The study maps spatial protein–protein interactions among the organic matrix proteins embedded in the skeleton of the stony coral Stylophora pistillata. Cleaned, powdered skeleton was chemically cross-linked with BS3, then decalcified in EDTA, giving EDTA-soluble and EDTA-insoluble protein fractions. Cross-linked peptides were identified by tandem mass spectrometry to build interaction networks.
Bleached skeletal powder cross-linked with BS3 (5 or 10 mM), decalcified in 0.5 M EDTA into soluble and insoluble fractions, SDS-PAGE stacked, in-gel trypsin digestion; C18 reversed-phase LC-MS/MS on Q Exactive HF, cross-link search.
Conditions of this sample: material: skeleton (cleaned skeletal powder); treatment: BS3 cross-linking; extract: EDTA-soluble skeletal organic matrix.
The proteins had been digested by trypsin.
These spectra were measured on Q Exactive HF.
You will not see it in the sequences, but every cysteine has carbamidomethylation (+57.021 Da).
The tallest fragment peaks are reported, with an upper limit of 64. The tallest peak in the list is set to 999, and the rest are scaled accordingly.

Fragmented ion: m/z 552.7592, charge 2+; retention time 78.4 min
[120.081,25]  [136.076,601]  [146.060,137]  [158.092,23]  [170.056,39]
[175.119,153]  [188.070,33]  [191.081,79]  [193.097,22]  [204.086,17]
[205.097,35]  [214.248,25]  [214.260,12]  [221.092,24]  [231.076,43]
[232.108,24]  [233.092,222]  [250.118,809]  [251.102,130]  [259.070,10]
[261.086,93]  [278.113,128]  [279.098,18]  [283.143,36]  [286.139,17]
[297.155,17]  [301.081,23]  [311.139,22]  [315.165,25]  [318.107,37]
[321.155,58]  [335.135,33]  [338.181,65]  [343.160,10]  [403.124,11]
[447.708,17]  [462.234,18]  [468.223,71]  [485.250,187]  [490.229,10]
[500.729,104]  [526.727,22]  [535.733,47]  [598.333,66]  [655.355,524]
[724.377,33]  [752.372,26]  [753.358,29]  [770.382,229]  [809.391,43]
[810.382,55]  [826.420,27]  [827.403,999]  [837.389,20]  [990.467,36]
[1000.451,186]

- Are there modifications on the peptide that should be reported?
  Yep: deamidation on N4.

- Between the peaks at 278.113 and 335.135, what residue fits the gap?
  Measured gap 57.022 versus residue mass 57.021: a match to glycine (G).

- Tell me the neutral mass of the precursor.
  1103.504 Da = 2 × (m/z − 1.00728).

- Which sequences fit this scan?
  {"NYGN[Deamidated]GIFYR": "confident"}

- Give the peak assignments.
  m/z 120.08: F immonium
m/z 136.08: Y immonium
m/z 158.09: y1-NH3
m/z 175.12: y1
m/z 193.10: int(YG-CO)
m/z 221.09: int(YG)
m/z 250.12: a2
m/z 261.09: b2-NH3
m/z 278.11: b2
m/z 283.14: int(FY-CO)
m/z 286.14: int(N[Deamidated]GI)
m/z 311.14: int(FY)
m/z 318.11: b3-NH3
m/z 321.16: y2-NH3
m/z 335.14: b3
m/z 338.18: y2
m/z 343.16: int(GN[Deamidated]GI)
m/z 468.22: y3-NH3
m/z 485.25: y3
m/z 598.33: y4
m/z 655.36: y5
m/z 753.36: y6-NH3
m/z 770.38: y6
m/z 810.38: y7-NH3
m/z 827.40: y7
m/z 990.47: y8

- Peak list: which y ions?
  y1, y2, y3, y4, y5, y6, y7 and y8.

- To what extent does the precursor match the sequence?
  With a calculated m/z of 552.7591, the error comes to +0.2 ppm.

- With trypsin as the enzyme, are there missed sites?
  None present.

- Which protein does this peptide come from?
  Uncharacterized protein (AWC38_SpisGene18490, A0A2B4RL15), residues 795 to 803.